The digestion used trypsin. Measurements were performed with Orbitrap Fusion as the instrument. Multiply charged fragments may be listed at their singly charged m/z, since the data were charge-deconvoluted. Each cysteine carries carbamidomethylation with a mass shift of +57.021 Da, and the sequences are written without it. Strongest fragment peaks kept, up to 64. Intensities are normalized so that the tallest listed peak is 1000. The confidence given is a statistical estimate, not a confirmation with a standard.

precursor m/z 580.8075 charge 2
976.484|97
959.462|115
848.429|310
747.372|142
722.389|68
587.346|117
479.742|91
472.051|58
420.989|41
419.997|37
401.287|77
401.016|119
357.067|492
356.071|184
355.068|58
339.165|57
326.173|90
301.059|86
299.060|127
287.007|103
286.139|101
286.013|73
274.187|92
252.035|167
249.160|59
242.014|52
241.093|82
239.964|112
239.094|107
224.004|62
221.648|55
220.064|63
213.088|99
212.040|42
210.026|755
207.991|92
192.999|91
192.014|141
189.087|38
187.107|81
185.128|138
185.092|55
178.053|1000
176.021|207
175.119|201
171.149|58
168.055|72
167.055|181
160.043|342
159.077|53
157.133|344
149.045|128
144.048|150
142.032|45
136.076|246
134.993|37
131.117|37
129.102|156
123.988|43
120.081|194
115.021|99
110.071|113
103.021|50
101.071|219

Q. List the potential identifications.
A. ALQTCGELLR, 0.99

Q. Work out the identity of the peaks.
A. 157.133 = a2, 848.429 = y7, 101.071 = imm Q, 175.119 = y1, 185.128 = b2, 587.346 = y5, 959.462 = y8-NH3, 976.484 = y8, 479.742 = y8-H2O 2+, 401.287 = y3

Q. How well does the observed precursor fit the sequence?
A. The m/z should be 580.8082 in theory, so the error is -1.3 ppm.